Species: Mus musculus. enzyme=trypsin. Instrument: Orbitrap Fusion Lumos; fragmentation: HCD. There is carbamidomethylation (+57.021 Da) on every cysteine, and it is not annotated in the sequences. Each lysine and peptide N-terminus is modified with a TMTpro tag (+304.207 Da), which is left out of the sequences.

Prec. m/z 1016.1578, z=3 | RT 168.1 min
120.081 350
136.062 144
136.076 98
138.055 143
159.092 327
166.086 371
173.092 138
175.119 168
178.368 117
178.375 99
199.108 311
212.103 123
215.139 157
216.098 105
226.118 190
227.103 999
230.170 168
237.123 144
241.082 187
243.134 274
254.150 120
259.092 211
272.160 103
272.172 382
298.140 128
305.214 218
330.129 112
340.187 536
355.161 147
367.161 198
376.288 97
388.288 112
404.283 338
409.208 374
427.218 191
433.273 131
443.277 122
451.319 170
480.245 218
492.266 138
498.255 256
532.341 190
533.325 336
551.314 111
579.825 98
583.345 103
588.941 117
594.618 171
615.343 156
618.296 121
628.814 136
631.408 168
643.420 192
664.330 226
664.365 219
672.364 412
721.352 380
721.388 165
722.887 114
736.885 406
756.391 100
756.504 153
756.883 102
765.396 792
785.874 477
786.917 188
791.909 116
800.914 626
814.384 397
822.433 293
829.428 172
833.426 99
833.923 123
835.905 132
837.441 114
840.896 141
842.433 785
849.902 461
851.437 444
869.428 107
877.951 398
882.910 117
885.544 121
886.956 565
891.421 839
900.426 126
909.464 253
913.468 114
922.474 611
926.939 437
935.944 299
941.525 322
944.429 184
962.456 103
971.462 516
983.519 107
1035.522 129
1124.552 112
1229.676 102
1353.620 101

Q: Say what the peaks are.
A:
| m/z | ion |
|---|---|
| 166.086 | y1 +F |
| 237.123 | y2 +A |
| 983.519 | b5 |
| 492.266 | b5^2 |
| 628.814 | b8^2 +SEG |
| 664.330 | b9^2 +A |
| 721.352 | b10^2 +N |
| 785.874 | b11^2 +E |
| 814.384 | b12^2 +G |
| 849.902 | b13^2 +A |
| 900.426 | b14^2 +T |
| 935.944 | b15^2 +A |
| 971.462 | b16^2 +A |
| 643.420 | b3-98 |
| 756.504 | b4-98 |
| 885.544 | b5-98 |
| 443.277 | b5-98^2 |
| 551.314 | b7-98^2 |
| 579.825 | b8-98^2 |
| 1229.676 | b9-98 |
| 615.343 | b9-98^2 |
| 672.364 | b10-98^2 |
| 736.885 | b11-98^2 |
| 765.396 | b12-98^2 |
| 800.914 | b13-98^2 |
| 840.896 | b13-18^2 |
| 851.437 | b14-98^2 |
| 891.421 | b14-18^2 |
| 886.956 | b15-98^2 |
| 926.939 | b15-18^2 |
| 922.474 | b16-98^2 |
| 962.456 | b16-18^2 |
| 1035.522 | b18-98^2 |
| 173.092 | internal-AT |
| 199.108 | internal-PE-28 |
| 215.139 | internal-LE-28 |
| 227.103 | internal-PE |
| 241.082 | internal-EE-18 |
| 243.134 | internal-LE |
| 254.150 | internal-LSA-18 |
| 259.092 | internal-EE |
| 272.160 | internal-LSA |
| 298.140 | internal-APE |
| 330.129 | internal-EEA |
| 340.187 | internal-PEL |
| 427.218 | internal-PELS |
| 498.255 | internal-PELSA |
| 120.081 | imm. F |
| 305.214 | cleaved tag |

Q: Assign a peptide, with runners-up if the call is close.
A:
1. RLS[+79.9663]LESEGANEGATAAPELSALEEAF (confidence 99%)

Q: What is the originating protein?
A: Tubulin polymerization-promoting protein (Tppp, Q7TQD2), residues 29 to 54.

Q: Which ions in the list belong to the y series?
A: y1 and y2.

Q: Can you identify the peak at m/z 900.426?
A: For m/z 900.426, the assignment is b14^2: the first 14 residues (RLSLESEGANEGAT), charge 2+.